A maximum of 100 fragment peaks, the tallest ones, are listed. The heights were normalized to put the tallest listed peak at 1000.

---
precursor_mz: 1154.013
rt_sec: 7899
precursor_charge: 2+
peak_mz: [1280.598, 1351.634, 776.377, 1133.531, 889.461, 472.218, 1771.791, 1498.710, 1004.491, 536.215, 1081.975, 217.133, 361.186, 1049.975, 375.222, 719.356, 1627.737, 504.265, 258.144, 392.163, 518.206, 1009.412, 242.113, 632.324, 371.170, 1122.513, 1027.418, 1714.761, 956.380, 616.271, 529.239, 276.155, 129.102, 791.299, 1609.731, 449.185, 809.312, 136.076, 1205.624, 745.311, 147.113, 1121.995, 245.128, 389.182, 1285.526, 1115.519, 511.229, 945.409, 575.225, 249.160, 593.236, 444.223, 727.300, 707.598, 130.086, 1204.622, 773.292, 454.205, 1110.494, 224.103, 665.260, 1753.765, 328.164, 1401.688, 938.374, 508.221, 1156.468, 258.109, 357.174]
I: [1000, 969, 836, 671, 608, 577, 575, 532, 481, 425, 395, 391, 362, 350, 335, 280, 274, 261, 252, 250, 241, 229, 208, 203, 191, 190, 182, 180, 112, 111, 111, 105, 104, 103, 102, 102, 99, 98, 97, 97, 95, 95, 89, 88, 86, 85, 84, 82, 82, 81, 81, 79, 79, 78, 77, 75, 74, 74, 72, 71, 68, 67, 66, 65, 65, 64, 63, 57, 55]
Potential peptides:
#1 SGPFM[Oxidation]GSEFAFEDLGSQEVEK | 99%
Molecular formula: C101H147N23O37S; Calculated mass: 2306.0049 Da; Cleavages seen: 20 of 20; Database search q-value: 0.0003; Precursor neutral mass: 2306.011 Da
What each peak is: 1280.598: y11, 1351.634: y12, 776.377: y7, 1133.531: y10, 889.461: y8, 472.218: b5-CH4SO, 1771.791: y16, 1498.710: y13, 1004.491: y9, 536.215: b5, 1081.975: y19²⁺, 217.133: internal-PF-CO, 361.186: a4, 1049.975: y19-CH4SO²⁺, 375.222: y3, 719.356: y6, 1627.737: y14, 504.265: y4, 258.144: y2-H2O, 392.163: internal-PFM[Oxidation], 518.206: b5-H2O, 1009.412: b10-H2O, 242.113: b3, 632.324: y5, 371.170: b4-H2O, 1027.418: b10, 956.380: b9, 616.271: b7-CH4SO, 529.239: b6-CH4SO, 276.155: y2, 129.102: y1-H2O, 791.299: b8-H2O, 1609.731: y14-H2O, 449.185: internal-GPFM[Oxidation], 809.312: b8, 745.311: b8-CH4SO, 147.113: y1, 245.128: internal-PF, 389.182: b4, 1285.526: b12-H2O, 1115.519: y10-H2O, 575.225: b6-H2O, 593.236: b6, 130.086: y1-NH3, 1110.494: y20²⁺, 224.103: b3-H2O, 665.260: internal-PFM[Oxidation]GSE, 938.374: b9-H2O, 508.221: a5, 1156.468: b11-H2O, 258.109: internal-QE, 357.174: internal-QEV

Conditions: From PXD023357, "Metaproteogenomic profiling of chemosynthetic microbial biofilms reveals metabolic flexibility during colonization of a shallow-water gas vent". Experimental condition: organism: microbial mat metagenome (Epsilon- and Gammaproteobacteria); material: filamentous microbial biofilm; setting: shallow-water marine gas vent, about 3 m depth; extract: total protein, Laemmli buffer and urea, in-gel trypsin digest; method: label-free nanoLC-MS/MS, C18, Q Exactive HF, data-dependent acquisition. For digestion, trypsin was used.